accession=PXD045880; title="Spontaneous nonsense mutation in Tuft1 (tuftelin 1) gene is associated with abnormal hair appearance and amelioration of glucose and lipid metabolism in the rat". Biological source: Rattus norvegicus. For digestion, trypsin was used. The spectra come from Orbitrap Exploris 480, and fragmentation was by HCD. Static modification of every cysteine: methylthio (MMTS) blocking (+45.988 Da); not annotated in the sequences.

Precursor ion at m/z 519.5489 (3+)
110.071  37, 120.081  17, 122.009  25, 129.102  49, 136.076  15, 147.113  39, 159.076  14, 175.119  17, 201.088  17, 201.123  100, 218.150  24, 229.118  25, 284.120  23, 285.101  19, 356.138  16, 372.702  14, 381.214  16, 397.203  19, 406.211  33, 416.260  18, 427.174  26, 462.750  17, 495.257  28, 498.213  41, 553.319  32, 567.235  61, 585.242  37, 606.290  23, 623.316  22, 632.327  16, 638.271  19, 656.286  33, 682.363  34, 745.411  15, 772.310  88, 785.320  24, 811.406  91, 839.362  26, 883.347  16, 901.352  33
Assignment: HM[Oxidation]AAASAECQNYAK
ID confidence: 99%
Elemental formula: C62H97N19O22S3
Monoisotopic mass: 1555.6218 Da
Error: +2.0 ppm
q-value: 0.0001
Protein's organism: Rattus norvegicus
Residues whose order the peaks leave open: H1-M2
Assignments: 147.113 -> y1, 218.150 -> y2, 381.214 -> y3, 495.257 -> y4, 623.316 -> y5, 772.310 -> y6, 901.352 -> y7, 285.101 -> b2, 356.138 -> b3, 427.174 -> b4, 498.213 -> b5, 585.242 -> b6, 656.286 -> b7, 785.320 -> b8, 129.102 -> y1-H2O, 201.123 -> y2-NH3, 606.290 -> y5-NH3, 883.347 -> y7-H2O, 567.235 -> b6-H2O, 284.120 -> b6-H2O++, 638.271 -> b7-H2O, 159.076 -> internal AS, 201.088 -> internal AE, 110.071 -> immonium H, 136.076 -> immonium Y
Another precursor seems to contribute: DIEEHLQR, 2+, precursor 520.26. Ions: 175.119 -> y1, 229.118 -> b2, 416.260 -> y3, 553.319 -> y4, 682.363 -> y5, 811.406 -> y6